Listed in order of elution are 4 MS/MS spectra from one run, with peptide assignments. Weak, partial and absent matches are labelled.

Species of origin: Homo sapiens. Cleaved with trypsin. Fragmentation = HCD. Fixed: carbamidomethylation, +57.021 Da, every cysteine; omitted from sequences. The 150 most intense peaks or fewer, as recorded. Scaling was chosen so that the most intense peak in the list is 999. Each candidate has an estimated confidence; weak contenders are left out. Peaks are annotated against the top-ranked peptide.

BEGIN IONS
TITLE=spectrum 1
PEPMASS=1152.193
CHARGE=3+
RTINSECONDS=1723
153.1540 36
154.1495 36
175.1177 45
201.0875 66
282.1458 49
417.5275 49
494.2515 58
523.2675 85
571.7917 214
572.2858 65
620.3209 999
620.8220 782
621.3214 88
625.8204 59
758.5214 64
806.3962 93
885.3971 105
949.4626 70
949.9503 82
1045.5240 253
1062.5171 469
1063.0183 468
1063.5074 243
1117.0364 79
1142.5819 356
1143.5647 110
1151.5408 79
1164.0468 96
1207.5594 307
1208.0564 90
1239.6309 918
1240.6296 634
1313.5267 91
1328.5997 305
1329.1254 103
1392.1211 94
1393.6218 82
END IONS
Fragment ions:
175.12 y1
806.40 y7
1045.52 y10
523.27 y10^2
1142.58 y11
571.79 y11^2
1239.63 y12
620.32 y12^2
949.46 y18^2
1062.52 y20^2
1392.12 y26^2
282.15 b3-H2O
1313.53 b12-NH3
201.09 int AE
620.82 y12^2 iso1
621.32 y12^2 iso2
1063.02 y20^2 iso1
1240.63 y12 iso1
Candidate sequences:
* EVAENQQNQSSDPEEEKGSQPPPAAESQSSLR at M+1 [60%]
* EVAENQQN(deam)QSSDPEEEKGSQPPPAAESQSSLR [20%]
* EVAENQQNQ(deam)SSDPEEEKGSQPPPAAESQSSLR [10%]

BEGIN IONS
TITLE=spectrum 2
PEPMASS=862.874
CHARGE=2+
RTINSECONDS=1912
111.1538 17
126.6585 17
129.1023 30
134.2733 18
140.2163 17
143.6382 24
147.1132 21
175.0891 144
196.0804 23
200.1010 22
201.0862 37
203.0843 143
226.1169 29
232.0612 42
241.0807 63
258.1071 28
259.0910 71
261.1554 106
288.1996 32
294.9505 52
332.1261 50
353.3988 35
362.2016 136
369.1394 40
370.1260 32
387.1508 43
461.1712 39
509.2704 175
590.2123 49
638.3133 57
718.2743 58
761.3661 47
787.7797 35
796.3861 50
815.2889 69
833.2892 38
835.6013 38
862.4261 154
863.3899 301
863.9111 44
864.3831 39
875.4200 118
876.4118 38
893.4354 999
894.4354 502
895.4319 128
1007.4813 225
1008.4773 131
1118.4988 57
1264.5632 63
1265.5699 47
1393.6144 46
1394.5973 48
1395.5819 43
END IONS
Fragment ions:
147.11 y1
261.16 y2
362.20 y3
509.27 y4
638.31 y5
796.39 y7
893.44 y8
1007.48 y9
1264.56 y11
1393.61 y12
203.08 b2
332.13 b3
461.17 b4
590.21 b5
718.27 b6
129.10 y1-H2O
875.42 y8-H2O
876.41 y8-NH3
1118.50 y10-NH3
815.29 b7-NH3
175.09 a2
201.09 int AQ(deam)
241.08 int Q(deam)E-H2O
258.11 int EQ
259.09 int Q(deam)E
369.14 int EEQ-H2O
387.15 int EEQ
894.44 y8 iso1
895.43 y8 iso2
1008.48 y9 iso1
1265.57 y11 iso1
Candidate sequences:
* MAQ(deam)EEQNPGTEFTNK [99%]
Calculated mass: 1723.7359 Da
Share of listed intensity explained: 77%

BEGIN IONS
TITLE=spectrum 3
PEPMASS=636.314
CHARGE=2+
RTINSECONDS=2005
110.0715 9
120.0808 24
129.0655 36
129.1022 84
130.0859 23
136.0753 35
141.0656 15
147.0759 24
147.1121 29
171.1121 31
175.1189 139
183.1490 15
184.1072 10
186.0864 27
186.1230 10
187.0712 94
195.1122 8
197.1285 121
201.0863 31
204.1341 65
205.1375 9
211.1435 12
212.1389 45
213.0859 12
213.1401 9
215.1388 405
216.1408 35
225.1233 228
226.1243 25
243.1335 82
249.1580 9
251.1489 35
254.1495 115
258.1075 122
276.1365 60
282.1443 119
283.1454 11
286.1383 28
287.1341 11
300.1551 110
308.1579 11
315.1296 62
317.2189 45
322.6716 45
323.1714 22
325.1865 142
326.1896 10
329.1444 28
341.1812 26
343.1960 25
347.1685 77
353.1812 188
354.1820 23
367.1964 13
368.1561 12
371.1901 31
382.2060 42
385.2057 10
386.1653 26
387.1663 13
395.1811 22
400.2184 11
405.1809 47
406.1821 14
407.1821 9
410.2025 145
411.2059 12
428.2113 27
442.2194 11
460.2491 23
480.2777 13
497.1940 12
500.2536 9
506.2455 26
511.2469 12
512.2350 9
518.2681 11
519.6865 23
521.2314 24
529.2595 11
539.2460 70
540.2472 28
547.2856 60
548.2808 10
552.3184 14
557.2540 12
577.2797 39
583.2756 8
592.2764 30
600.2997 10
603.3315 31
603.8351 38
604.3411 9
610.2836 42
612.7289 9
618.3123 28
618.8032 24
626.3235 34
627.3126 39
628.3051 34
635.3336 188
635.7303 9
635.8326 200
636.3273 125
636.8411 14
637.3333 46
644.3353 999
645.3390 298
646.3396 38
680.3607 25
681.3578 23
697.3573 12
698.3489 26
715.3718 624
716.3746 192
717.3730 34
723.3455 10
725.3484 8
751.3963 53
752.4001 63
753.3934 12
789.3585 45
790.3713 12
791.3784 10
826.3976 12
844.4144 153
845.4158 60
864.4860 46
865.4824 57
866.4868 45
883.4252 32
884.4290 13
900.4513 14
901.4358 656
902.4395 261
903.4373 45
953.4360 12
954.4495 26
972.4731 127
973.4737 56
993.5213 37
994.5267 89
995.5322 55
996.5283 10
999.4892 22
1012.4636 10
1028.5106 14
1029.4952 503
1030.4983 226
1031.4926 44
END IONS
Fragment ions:
175.12 y1
347.17 y3
460.25 y4
547.29 y5
644.34 y6
322.67 y6^2
715.37 y7
844.41 y8
901.44 y9
972.47 y10
1029.50 y11
243.13 b2
300.16 b3
371.19 b4
428.21 b5
557.25 b6
725.35 b8
626.32 y6-H2O
697.36 y7-H2O
698.35 y7-NH3
826.40 y8-H2O
883.43 y9-H2O
442.22 y9-H2O^2
1012.46 y11-NH3
506.25 y11-H2O^2
225.12 b2-H2O
282.14 b3-H2O
353.18 b4-H2O
410.20 b5-H2O
539.25 b6-H2O
610.28 b7-H2O
215.14 a2
343.20 a4
400.22 a5
529.26 a6
627.31 precursor-H2O^2
129.07 int GA
171.11 int LG
186.09 int GAG
187.07 int GQ(deam)
201.09 int Q(deam)A
258.11 int AGQ(deam)
286.14 int LGD
315.13 int GAGQ(deam)
329.14 int AGQ(deam)A
216.14 a2 iso1
226.12 b2-H2O iso1
283.15 b3-H2O iso1
323.17 y6^2 iso1
354.18 b4-H2O iso1
411.21 b5-H2O iso1
540.25 b6-H2O iso1
645.34 y6 iso1
646.34 y6 iso2
716.37 y7 iso1
717.37 y7 iso2
845.42 y8 iso1
884.43 y9-H2O iso1
902.44 y9 iso1
903.44 y9 iso2
973.47 y10 iso1
1030.50 y11 iso1
1031.49 y11 iso2
Candidate sequences:
* ELGAGQ(deam)APSLGDR [99%]
Calculated mass: 1270.6153 Da
Share of listed intensity explained: 71%

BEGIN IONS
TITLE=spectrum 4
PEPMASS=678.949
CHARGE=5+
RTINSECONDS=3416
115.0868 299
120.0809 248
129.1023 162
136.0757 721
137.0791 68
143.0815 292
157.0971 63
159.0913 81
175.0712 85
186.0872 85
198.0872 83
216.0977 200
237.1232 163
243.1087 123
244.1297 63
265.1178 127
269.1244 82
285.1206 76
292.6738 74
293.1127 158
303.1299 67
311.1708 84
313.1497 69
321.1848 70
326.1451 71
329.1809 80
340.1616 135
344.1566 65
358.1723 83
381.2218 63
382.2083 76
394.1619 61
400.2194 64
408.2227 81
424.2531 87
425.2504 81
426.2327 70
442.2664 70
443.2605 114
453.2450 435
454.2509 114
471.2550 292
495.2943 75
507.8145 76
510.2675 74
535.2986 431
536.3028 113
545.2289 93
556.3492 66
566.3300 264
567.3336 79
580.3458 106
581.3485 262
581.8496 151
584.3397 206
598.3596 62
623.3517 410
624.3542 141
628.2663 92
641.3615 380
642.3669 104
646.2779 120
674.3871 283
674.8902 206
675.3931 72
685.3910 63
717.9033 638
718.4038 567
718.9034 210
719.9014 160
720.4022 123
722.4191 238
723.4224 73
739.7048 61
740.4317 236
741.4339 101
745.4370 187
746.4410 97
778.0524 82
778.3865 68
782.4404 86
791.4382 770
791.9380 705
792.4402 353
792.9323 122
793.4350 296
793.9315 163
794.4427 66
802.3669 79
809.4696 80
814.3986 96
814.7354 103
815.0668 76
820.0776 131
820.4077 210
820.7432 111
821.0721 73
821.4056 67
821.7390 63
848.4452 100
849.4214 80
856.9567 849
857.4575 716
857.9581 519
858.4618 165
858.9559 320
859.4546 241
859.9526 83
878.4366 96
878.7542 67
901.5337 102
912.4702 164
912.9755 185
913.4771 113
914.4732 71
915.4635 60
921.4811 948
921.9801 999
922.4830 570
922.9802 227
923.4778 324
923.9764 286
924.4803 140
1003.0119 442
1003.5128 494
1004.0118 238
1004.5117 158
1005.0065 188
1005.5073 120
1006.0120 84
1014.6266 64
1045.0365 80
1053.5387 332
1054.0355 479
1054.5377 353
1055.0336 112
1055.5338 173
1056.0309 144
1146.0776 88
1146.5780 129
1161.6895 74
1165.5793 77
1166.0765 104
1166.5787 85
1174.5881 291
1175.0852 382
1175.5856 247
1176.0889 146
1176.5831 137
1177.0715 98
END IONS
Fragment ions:
381.22 y3
535.30 y5
745.44 y7
901.53 y8
1014.63 y9
507.81 y9^2
1161.69 y10
581.35 y10^2
674.39 y11^2
717.90 y12^2
791.44 y13^2
856.96 y14^2
921.48 y15^2
1003.01 y16^2
1053.54 y17^2
1146.08 y19^2
1174.59 y20^2
143.08 b2
358.17 b5
471.26 b6
584.34 b7
641.36 b8
740.43 b9
129.10 y1-H2O
782.44 y13-H2O^2
848.45 y14-NH3^2
912.47 y15-H2O^2
1165.58 y20-H2O^2
340.16 b5-H2O
453.25 b6-H2O
566.33 b7-H2O
623.35 b8-H2O
722.42 b9-H2O
115.09 a2
443.26 a6
556.35 a7
157.10 int GV
175.07 int SS
186.09 int QG
198.09 int SQ-H2O
216.10 int SQ
237.12 int TY-CO
243.11 int QGG
244.13 int GVS
265.12 int TY
285.12 int SSQ-H2O
293.11 int YE
303.13 int SSQ
329.18 int GGTL
344.16 int GGQT
394.16 int TYE
120.08 immonium F
136.08 immonium Y
159.09 immonium W
137.08 immonium Y iso1
454.25 b6-H2O iso1
536.30 y5 iso1
567.33 b7-H2O iso1
581.85 y10^2 iso1
624.35 b8-H2O iso1
642.37 b8 iso1
674.89 y11^2 iso1
675.39 y11^2 iso2
718.40 y12^2 iso1
718.90 y12^2 iso2
723.42 b9-H2O iso1
741.43 b9 iso1
746.44 y7 iso1
791.94 y13^2 iso1
792.44 y13^2 iso2
857.46 y14^2 iso1
857.96 y14^2 iso2
858.46 y14^2 iso3
912.98 y15-H2O^2 iso1
913.48 y15-H2O^2 iso2
921.98 y15^2 iso1
922.48 y15^2 iso2
922.98 y15^2 iso3
1003.51 y16^2 iso1
1004.01 y16^2 iso2
1004.51 y16^2 iso3
1054.04 y17^2 iso1
1054.54 y17^2 iso2
1055.03 y17^2 iso3
1146.58 y19^2 iso1
1166.08 y20-H2O^2 iso1
1166.58 y20-H2O^2 iso2
1175.09 y20^2 iso1
1175.59 y20^2 iso2
1176.09 y20^2 iso3
Candidate sequences:
* AAGGTLLGVSSQGGQTYEMFSWFLRPLPGPHK at M+1 [90%]
Calculated mass: 3388.7027 Da
Share of listed intensity explained: 77%